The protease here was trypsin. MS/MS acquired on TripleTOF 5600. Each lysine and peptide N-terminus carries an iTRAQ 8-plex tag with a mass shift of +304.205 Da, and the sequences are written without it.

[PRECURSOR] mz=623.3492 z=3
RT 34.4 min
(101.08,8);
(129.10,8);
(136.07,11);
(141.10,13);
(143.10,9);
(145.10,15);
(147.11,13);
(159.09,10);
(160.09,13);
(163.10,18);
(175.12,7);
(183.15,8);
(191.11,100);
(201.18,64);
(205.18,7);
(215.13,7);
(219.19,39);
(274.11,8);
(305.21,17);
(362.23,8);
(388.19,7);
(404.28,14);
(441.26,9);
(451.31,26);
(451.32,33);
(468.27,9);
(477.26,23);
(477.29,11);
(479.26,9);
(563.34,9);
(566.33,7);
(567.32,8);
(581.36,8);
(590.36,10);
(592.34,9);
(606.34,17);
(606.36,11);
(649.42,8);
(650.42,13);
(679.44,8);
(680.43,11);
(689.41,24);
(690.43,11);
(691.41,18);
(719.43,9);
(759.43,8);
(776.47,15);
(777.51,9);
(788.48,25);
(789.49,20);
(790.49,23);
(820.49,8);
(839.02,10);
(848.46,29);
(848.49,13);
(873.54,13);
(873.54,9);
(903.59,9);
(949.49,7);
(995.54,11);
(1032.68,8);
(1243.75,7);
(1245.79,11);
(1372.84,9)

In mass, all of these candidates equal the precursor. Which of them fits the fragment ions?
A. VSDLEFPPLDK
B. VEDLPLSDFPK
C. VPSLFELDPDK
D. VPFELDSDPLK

VSDLEFPPLDK, labeled A. The b and y ion matches total 9 for A, 2 for B, 2 for C and 3 for D.

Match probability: 90%
What each peak is: tag ion = 305.21; b1 = 404.28; y1 = 451.32; y7-H2O++ = 566.33; b3 = 606.34; y3 = 679.44; b4 = 719.43; y4 = 776.47; b5 = 848.46; y5 = 873.54; b6 = 995.54